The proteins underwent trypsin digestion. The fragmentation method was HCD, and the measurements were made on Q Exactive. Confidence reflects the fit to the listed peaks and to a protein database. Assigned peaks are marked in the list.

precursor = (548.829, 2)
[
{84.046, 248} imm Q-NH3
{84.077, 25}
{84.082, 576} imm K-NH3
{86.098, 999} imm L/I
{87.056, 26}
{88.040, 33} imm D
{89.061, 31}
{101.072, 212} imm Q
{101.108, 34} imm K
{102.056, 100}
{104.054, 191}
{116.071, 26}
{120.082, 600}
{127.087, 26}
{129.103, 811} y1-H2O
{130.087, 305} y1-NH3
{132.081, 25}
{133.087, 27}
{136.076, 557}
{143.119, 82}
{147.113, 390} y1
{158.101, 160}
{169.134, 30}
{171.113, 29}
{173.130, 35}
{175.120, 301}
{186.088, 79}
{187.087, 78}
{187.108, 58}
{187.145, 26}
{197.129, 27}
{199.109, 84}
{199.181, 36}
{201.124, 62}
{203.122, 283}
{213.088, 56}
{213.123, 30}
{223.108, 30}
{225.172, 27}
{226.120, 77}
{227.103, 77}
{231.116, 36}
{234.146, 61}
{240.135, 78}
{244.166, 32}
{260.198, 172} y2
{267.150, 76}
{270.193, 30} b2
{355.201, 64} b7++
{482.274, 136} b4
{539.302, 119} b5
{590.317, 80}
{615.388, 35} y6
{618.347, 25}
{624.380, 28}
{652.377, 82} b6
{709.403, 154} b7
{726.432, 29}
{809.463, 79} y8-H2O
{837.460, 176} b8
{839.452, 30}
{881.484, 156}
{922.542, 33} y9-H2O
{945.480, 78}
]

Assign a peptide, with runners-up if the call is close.
1. RLPDGIGQLK	very high, 99%

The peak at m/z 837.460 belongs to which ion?
The identity of the m/z 837.460 peak is b8: the first 8 residues (RLPDGIGQ), charge 1+.